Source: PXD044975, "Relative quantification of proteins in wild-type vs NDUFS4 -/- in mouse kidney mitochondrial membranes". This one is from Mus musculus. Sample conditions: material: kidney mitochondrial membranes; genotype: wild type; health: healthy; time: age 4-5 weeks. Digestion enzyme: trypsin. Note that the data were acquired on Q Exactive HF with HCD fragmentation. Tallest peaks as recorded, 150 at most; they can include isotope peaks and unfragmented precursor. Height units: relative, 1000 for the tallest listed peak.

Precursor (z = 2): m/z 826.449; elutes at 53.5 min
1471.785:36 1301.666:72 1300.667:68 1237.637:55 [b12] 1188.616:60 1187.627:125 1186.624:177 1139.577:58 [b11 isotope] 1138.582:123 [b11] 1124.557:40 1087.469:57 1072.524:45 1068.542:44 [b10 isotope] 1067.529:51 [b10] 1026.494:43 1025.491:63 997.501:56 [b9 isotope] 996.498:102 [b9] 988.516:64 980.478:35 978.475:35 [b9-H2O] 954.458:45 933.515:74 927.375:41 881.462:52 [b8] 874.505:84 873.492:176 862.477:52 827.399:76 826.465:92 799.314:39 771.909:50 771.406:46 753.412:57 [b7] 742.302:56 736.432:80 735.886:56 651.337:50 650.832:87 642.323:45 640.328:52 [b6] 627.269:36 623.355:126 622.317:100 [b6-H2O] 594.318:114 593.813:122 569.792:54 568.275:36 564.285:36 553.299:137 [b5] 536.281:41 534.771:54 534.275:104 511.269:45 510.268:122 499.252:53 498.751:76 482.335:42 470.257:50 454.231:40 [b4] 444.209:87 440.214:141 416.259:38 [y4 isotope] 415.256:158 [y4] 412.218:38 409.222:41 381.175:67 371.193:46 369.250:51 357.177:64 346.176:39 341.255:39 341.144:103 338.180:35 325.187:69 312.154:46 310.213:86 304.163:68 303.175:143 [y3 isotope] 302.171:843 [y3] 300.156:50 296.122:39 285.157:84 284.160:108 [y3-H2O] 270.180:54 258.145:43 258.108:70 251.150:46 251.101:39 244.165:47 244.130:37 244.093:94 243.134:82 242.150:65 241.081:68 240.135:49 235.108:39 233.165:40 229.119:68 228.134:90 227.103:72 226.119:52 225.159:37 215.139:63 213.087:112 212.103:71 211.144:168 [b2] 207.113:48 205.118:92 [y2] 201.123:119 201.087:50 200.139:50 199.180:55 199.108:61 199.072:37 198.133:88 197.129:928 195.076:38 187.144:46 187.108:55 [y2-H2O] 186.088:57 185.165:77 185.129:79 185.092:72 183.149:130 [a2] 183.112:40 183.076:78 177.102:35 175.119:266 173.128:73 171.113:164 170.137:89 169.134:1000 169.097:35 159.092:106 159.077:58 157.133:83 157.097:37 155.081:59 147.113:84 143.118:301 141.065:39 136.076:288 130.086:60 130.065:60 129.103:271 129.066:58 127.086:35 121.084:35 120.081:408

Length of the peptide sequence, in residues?
Number of residues: 16.

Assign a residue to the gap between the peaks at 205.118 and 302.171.
Observed difference: 97.053. Matching residue: proline (P). Residue mass: 97.053.

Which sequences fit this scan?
{"IPENVSLQDAAVLPVS": "99%"}

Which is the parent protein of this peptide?
Quinone oxidoreductase-like protein 2 (Cryzl2, Q3UNZ8), residues 132 to 147.

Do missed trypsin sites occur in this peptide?
It has none.